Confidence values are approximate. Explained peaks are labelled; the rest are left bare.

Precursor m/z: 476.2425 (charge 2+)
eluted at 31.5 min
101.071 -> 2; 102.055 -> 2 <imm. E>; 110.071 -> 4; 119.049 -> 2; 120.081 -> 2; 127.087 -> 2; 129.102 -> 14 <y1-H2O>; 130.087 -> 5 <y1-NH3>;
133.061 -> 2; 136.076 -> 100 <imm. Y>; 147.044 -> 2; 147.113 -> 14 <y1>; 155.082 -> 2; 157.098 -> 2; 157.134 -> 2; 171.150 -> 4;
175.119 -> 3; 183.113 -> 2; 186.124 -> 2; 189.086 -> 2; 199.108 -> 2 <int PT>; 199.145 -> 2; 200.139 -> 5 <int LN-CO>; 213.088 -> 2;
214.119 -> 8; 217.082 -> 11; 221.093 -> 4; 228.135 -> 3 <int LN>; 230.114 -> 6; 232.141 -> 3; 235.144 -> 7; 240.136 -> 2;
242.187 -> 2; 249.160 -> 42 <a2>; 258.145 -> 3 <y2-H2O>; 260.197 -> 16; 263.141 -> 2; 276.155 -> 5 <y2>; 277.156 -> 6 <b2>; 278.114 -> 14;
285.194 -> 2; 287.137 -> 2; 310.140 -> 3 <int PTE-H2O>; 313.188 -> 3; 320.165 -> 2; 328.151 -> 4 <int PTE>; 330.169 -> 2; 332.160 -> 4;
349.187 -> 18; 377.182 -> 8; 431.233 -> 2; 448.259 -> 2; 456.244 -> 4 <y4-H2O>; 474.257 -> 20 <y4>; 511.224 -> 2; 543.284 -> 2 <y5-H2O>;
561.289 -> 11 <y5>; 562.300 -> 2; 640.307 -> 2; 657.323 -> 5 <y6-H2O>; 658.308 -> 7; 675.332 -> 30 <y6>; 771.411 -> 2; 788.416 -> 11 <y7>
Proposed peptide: YLNSPTEK [almost certain, 99%]
PTMs: none
Explained intensity: 63%
Bond coverage: 6 of 7
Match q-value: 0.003
Observed mass: 950.470 Da

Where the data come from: Biological source: Bombyx mori. Conditions of this sample: material: whole animal; time: egg, freshly laid (white); stage: egg. Digestion enzyme: trypsin. MS/MS on Orbitrap Exploris 480, fragmentation by HCD.